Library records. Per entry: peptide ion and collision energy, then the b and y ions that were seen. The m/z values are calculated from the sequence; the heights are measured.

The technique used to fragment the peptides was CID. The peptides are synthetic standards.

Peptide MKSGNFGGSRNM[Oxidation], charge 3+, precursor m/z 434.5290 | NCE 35
166.053: 7 <y1>
259.623: 5 <b5 2+>
260.143: 15 <b2>
262.118: 10 <y4 2+>
280.096: 16 <y2>
290.629: 23 <y5 2+>
319.140: 72 <y6 2+>
333.157: 30 <b6 2+>
361.668: 33 <b7 2+>
390.179: 7 <b8 2+>
392.674: 25 <y7 2+>
404.196: 11 <b4>
449.695: 3 <y8 2+>
511.745: 34 <b10 2+>
518.239: 13 <b5>
521.722: 54 <y10 2+>
523.229: 33 <y4>
568.767: 33 <b11 2+>
580.251: 100 <y5>
585.770: 72 <y11 2+>
637.272: 56 <y6>
665.308: 21 <b6>
722.329: 10 <b7>
779.350: 2 <b8>

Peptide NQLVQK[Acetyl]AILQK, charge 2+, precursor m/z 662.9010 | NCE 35
243.109: 38 <b2>
275.171: 23 <y2>
356.193: 62 <b3>
388.255: 93 <y3>
435.774: 1 <y7 2+>
455.261: 39 <b4>
469.277: 3 <b8 2+>
485.308: 1 <y8 2+>
501.340: 67 <y4>
525.819: 3 <b9 2+>
541.850: 4 <y9 2+>
572.377: 38 <y5>
583.320: 10 <b5>
589.848: 1 <b10 2+>
605.880: 14 <y10 2+>
742.482: 38 <y6>
753.425: 24 <b6>
824.462: 38 <b7>
870.541: 100 <y7>
937.547: 78 <b8>
969.609: 80 <y8>
1050.631: 44 <b9>
1082.693: 73 <y9>
1178.689: 39 <b10>

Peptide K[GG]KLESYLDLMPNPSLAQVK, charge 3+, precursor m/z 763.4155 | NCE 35
445.277: 2 <y4>
477.274: 16 <y9 2+>
488.777: 1 <b7 2+>
542.795: 4 <y10 2+>
546.290: 3 <b8 2+>
602.832: 15 <b9 2+>
613.367: 2 <b4>
645.393: 2 <y6>
668.352: 100 <b10 2+>
700.399: 1 <b5>
716.879: 3 <b11 2+>
742.446: 11 <y7>
773.900: 2 <b12 2+>
856.489: 2 <y8>
863.462: 3 <b6>
922.485: 3 <b15 2+>
953.541: 46 <y9>
958.003: 2 <b16 2+>
976.546: 1 <b7>
1022.033: 3 <b17 2+>
1023.551: 2 <y18 2+>
1071.567: 3 <b18 2+>
1084.582: 3 <y10>
1204.657: 2 <b9>
1335.698: 6 <b10>

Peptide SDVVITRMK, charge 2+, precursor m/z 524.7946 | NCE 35
203.066: 6 <b2>
278.153: 7 <y2>
302.135: 25 <b3>
324.697: 4 <y5 2+>
374.231: 10 <y6 2+>
386.222: 5 <b7 2+>
401.203: 37 <b4>
423.765: 100 <y7 2+>
434.254: 17 <y3>
451.742: 4 <b8 2+>
481.279: 10 <y8 2+>
514.287: 12 <b5>
535.302: 25 <y4>
615.335: 4 <b6>
648.386: 61 <y5>
747.455: 32 <y6>
771.436: 11 <b7>
846.523: 6 <y7>
902.476: 13 <b8>

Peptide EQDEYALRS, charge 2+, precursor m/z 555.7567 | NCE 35
258.108: 6 <b2>
262.151: 65 <y2>
373.135: 2 <b3>
375.235: 49 <y3>
427.206: 4 <y7 2+>
446.272: 100 <y4>
491.235: 4 <y8 2+>
502.178: 5 <b4>
503.235: 47 <b8 2+>
609.336: 63 <y5>
665.241: 3 <b5>
736.278: 1 <b6>
738.378: 9 <y6>
849.362: 4 <b7>
853.405: 25 <y7>

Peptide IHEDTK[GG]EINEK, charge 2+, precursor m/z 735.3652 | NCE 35
251.150: 21 <b2>
276.155: 2 <y2>
380.193: 13 <b3>
390.198: 9 <y3>
495.220: 7 <b4>
503.282: 10 <y4>
596.267: 5 <b5>
597.791: 2 <b9 2+>
610.294: 2 <y9 2+>
632.325: 10 <y5>
662.312: 5 <b10 2+>
678.823: 100 <y10 2+>
838.405: 3 <b6>
874.463: 6 <y6>
967.448: 10 <b7>
975.511: 10 <y7>
1080.532: 13 <b8>
1090.537: 23 <y8>
1194.575: 5 <b9>
1219.580: 57 <y9>
1323.618: 4 <b10>

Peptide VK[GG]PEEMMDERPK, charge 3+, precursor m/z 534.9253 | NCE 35
244.166: 2 <y2>
265.158: 3 <y4 2+>
322.672: 1 <y5 2+>
342.214: 7 <b2>
388.192: 4 <y6 2+>
400.267: 3 <y3>
414.700: 1 <b6 2+>
453.712: 8 <y7 2+>
480.220: 1 <b7 2+>
518.234: 5 <y8 2+>
529.309: 6 <y4>
568.309: 1 <b4>
582.755: 1 <y9 2+>
631.281: 100 <y10 2+>
644.336: 13 <y5>
680.305: 5 <b10 2+>
697.352: 6 <b5>
728.832: 2 <b11 2+>
752.350: 8 <y11 2+>
775.377: 6 <y6>
828.392: 6 <b6>
906.417: 1 <y7>

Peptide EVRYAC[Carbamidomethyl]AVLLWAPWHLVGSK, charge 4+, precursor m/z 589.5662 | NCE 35
291.166: 1 <y3>
310.164: 2 <b5 2+>
390.235: 5 <y4>
394.214: 2 <y10 3+>
413.732: 2 <y7 2+>
425.697: 13 <b7 2+>
431.908: 20 <y11 3+>
462.259: 100 <y8 2+>
469.603: 28 <y12 3+>
475.232: 41 <b8 2+>
497.777: 52 <y9 2+>
502.626: 10 <y13 3+>
503.319: 10 <y5>
526.305: 2 <y14 3+>
531.774: 42 <b9 2+>
579.648: 19 <y15 3+>
618.315: 1 <b15 3+>
640.378: 7 <y6>
647.359: 63 <y11 2+>
681.355: 8 <b11 2+>
703.901: 74 <y12 2+>
708.040: 5 <b18 3+>
709.716: 7 <y18 3+>
716.874: 6 <b12 2+>
742.738: 2 <y19 3+>
753.435: 27 <y13 2+>
779.350: 2 <b6>
788.954: 14 <y14 2+>
826.457: 2 <y7>
850.388: 10 <b7>
868.969: 2 <y15 2+>
923.510: 22 <y8>
949.456: 8 <b8>
994.547: 2 <y9>
1062.540: 5 <b9>
1064.070: 2 <y18 2+>